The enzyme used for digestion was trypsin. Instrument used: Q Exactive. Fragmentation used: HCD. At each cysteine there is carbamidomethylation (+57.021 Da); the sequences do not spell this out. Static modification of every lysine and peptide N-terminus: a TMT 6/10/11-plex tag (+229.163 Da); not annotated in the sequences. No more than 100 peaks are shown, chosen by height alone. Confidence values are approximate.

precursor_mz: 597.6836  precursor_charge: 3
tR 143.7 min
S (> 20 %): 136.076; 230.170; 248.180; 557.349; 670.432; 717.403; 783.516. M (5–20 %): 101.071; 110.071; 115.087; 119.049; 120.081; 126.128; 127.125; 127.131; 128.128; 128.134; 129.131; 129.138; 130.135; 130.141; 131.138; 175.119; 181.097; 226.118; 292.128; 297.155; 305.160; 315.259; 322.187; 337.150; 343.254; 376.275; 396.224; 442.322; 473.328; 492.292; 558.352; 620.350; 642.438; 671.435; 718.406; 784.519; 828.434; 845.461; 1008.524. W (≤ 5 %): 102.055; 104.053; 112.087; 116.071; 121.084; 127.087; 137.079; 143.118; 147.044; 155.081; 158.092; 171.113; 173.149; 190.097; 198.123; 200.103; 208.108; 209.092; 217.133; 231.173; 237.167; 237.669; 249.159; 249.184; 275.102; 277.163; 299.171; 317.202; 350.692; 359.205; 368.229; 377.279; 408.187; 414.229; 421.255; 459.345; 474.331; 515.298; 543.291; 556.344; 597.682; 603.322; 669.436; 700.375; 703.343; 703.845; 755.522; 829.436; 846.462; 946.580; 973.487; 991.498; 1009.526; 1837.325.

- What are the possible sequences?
  IVDIIYQPQAVFR
Assignment confidence: almost certain, 99%

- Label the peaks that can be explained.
  175.119 (y1), 322.187 (y2), 421.255 (y3), 492.292 (y4), 620.350 (y5), 717.403 (y6), 359.205 (y6²⁺), 845.461 (y7), 1008.524 (y8), 343.254 (b1), 442.322 (b2), 557.349 (b3), 670.432 (b4), 783.516 (b5), 946.580 (b6), 158.092 (y1-NH3), 305.160 (y2-NH3), 603.322 (y5-NH3), 700.375 (y6-NH3), 350.692 (y6-NH3²⁺), 828.434 (y7-NH3), 991.498 (y8-NH3), 315.259 (a1), 642.438 (a4), 755.522 (a5), 597.682 (prec³⁺), 143.118 (int AV-CO), 171.113 (int AV), 198.123 (int QP-CO), 200.103 (int QA), 226.118 (int QP), 292.128 (int YQ), 297.155 (int PQA), 299.171 (int QAV), 396.224 (int PQAV), 543.291 (int PQAVF), 101.071 (imm Q), 112.087 (imm R-NH3), 120.081 (imm F), 136.076 (imm Y), 230.170 (whole tag), 126.128 (reporter), 127.125 (reporter), 127.131 (reporter), 128.128 (reporter), 128.134 (reporter), 129.131 (reporter), 129.138 (reporter), 130.135 (reporter), 130.141 (reporter), 131.138 (reporter), 121.084 (imm F iso1), 137.079 (imm Y iso1), 231.173 (whole tag iso1), 558.352 (b3 iso1), 671.435 (b4 iso1), 718.406 (y6 iso1), 784.519 (b5 iso1), 829.436 (y7-NH3 iso1), 846.462 (y7 iso1), 1009.526 (y8 iso1)

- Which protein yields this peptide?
  Notchless protein homolog 1 (Nle1, Q8VEJ4), residues 87 to 99.

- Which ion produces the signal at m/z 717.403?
  The peak at m/z 717.403 comes from y6, that is, the last 6 residues (PQAVFR), charge 1+.